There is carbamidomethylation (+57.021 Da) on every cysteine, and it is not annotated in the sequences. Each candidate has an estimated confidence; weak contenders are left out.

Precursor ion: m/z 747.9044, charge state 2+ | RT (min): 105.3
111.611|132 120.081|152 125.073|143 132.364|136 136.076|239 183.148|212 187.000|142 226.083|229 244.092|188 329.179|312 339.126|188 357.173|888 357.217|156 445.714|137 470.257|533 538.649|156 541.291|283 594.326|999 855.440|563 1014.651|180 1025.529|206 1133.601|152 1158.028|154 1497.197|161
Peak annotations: 120.081 immonium F, 226.083 b(2)-H2O, 244.092 b(2), 329.179 a(3), 357.173 b(3), 470.257 b(4), 541.291 b(5), 594.326 y(5), 855.440 y(7), 1025.529 y(9)
Sequences that fit:
- (+42.01)-SNILAVFNPPPQR [near certain, 99%]
Modifications: acetylation on the N-terminus; Calculated monoisotopic mass: 1493.7991 Da; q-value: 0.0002; Source protein: Uncharacterized protein YDL157C, mitochondrial (YDL157C, Q12082); Protein's organism: Saccharomyces cerevisiae; Observed mass: 1493.794 Da

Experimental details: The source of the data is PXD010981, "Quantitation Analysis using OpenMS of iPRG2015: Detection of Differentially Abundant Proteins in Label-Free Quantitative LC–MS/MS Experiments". The origin of the sample is Saccharomyces cerevisiae. Proteins were cut into peptides with trypsin. MS2 spectra: HCD, acquired on Q Exactive.